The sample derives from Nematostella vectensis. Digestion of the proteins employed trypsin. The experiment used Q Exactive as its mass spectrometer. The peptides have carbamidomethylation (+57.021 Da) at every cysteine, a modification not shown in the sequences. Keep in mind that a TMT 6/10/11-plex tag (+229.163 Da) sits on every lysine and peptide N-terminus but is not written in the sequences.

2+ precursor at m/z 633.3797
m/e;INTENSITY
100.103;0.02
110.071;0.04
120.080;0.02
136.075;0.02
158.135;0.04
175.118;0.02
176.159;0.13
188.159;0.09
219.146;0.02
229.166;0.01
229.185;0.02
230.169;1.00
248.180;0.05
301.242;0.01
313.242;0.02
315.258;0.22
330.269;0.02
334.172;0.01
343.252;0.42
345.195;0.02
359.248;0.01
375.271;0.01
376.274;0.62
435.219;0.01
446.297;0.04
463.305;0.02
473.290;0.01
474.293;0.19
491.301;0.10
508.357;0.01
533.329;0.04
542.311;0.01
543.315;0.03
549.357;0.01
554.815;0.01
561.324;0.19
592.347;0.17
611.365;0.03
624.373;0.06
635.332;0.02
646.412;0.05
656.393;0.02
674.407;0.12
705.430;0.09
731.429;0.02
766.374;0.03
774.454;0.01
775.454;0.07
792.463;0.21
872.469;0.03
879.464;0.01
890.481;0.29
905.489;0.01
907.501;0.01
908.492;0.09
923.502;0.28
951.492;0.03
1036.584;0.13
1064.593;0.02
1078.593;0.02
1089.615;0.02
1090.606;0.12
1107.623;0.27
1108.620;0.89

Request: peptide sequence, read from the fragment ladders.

The precursor's neutral mass is 1264.745 Da, given m/z 633.3797 and charge 2+.

Beginning at water plus a proton (19.018), read the y ions from the C-terminus:
y1 376.274: +357.256 = K(+229.16)
y2 491.301: +115.027 = D
y3 592.347: +101.046 = T
y4 705.430: +113.083 = L/I
y5 792.463: +87.033 = S
y6 923.502: +131.039 = M
Gap between the last y ion and the whole peptide (MH+): 342.25 = L/I with the terminal +229.16

Start at 1.007 (a proton) and follow the b series from the N-terminus:
b1 343.252: +342.245 = L/I with the terminal +229.16
b2 474.293: +131.041 = M
b3 561.324: +87.031 = S
b4 674.407: +113.083 = L/I
b5 775.454: +101.047 = T
b6 890.481: +115.027 = D
Step from the last b ion to MH+ less water: 357.26 = K(+229.16)

The match is LMSLTDK (calculated mass 1264.747 Da). The steps do not tell L from I, so the letters chosen there are not shown by the ladders.

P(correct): 99%
Peak labels:
- cleaved tag, 230.169
- a1, 315.258
- b1, 343.252
- y1-17, 359.248
- y1, 376.274
- a2, 446.297
- y2-18, 473.290
- b2, 474.293
- y2, 491.301
- a3, 533.329
- b3-18, 543.315
- b3, 561.324
- y3, 592.347
- p-18^2+, 624.373
- a4, 646.412
- b4-18, 656.393
- b4, 674.407
- y4, 705.430
- y5-18, 774.454
- b5, 775.454
- y5, 792.463
- b6-18, 872.469
- b6, 890.481
- y6-18, 905.489
- y6, 923.502